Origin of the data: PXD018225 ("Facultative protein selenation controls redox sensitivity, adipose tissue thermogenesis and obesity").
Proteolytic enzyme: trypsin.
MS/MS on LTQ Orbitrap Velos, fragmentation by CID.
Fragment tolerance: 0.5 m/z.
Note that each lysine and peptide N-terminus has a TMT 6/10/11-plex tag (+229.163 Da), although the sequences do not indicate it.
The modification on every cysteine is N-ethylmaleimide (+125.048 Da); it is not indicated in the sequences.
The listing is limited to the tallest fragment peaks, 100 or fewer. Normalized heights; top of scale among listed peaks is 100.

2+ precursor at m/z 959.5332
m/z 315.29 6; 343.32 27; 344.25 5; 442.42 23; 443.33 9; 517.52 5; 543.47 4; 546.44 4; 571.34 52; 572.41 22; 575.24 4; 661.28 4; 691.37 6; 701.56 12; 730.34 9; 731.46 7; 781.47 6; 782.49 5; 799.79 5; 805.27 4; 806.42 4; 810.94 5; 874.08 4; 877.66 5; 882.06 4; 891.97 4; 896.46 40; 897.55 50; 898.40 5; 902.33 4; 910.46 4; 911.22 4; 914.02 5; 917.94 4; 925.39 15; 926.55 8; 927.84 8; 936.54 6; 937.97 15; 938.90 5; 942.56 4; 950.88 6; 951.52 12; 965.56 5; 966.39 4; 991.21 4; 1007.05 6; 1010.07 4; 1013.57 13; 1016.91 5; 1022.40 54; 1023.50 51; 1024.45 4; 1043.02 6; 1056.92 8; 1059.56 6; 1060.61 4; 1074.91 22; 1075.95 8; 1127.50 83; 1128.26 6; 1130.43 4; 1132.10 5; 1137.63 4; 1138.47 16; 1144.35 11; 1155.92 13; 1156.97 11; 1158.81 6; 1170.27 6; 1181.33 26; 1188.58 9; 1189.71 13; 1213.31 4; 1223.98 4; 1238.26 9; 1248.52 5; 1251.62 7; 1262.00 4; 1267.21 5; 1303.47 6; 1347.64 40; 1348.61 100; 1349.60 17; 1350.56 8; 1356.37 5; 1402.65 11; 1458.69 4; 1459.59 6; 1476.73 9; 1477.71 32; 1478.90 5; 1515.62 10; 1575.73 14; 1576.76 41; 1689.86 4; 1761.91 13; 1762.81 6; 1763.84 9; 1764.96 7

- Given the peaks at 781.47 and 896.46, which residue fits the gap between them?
  Observed difference: 114.99. Matching residue: aspartate (D). Residue mass: 115.03.

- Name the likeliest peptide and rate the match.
  LVEPLDYENVITQR
Probability: 99%

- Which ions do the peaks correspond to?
  315.29 is a1, 343.32 is b1, 442.42 is b2, 443.33 is b2 M+1, 543.47 is a3, 571.34 is b3, 572.41 is b3 M+1, 730.34 is y6, 781.47 is b5, 896.46 is b6, 1022.40 is y8, 1059.56 is b7, 1060.61 is b7 M+1, 1137.63 is y9, 1188.58 is b8, 1347.64 is y11, 1458.69 is y12-H2O, 1459.59 is y12-NH3, 1476.73 is y12, 1575.73 is y13

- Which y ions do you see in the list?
  y6, y8, y9, y11, y12 and y13.